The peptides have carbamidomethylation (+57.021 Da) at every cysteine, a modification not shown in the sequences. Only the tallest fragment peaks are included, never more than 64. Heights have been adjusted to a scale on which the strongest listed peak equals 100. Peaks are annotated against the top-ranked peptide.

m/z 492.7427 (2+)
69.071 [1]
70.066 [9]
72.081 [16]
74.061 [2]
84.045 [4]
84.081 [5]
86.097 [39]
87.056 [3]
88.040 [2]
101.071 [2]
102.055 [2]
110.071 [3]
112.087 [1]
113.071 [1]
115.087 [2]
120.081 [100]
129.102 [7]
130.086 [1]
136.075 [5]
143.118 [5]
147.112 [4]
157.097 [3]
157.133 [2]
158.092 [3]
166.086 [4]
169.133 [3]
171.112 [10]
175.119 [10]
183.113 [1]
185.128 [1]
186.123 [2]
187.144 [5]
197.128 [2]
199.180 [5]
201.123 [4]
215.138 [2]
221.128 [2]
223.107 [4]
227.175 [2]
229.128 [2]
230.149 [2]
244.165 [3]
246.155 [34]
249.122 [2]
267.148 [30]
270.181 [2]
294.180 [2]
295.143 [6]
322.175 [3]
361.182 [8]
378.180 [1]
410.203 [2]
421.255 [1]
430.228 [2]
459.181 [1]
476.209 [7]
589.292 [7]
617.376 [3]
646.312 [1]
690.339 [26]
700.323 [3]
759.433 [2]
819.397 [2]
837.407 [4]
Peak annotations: y1+ +R 175.119, y2+ +A 246.155, y3+ +D 361.182, y4+ +D 476.209, y5+ +I 589.292, y6+ +T 690.339, y7+ +F 837.407, b2+ +FF 295.143, y1-NH3+ 158.092, y2-NH3+ 229.128, y4-NH3+ 459.181, y7-H2O+ 819.397, y7-H2O++ 410.203, b3-H2O+ 378.180, a2+ 267.148, int(TI-CO) 187.144, int(TI-H2O) 197.128, int(TI) 215.138, int(FT-CO) 221.128, int(FT) 249.122, immonium T 74.061, immonium L/I 86.097, immonium D 88.040, immonium R-NH3 112.087, immonium F 120.081
Assignment: FFTIDDAR
Chance of being right: 99%
Modified residues: none | Calculated mass: 983.4712 Da | Matched intensity: 69% | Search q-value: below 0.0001 | Protein: Fungal lipase-type domain-containing protein (PHATR_43856, B5Y4J7) | Protein positions: 386-393 | Organism: Phaeodactylum tricornutum | Neutral mass: 983.471 Da

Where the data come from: The biological source of the sample is Phaeodactylum tricornutum. Enzymatic digestion was performed using trypsin. What were the spectra measured on? Q Exactive Plus.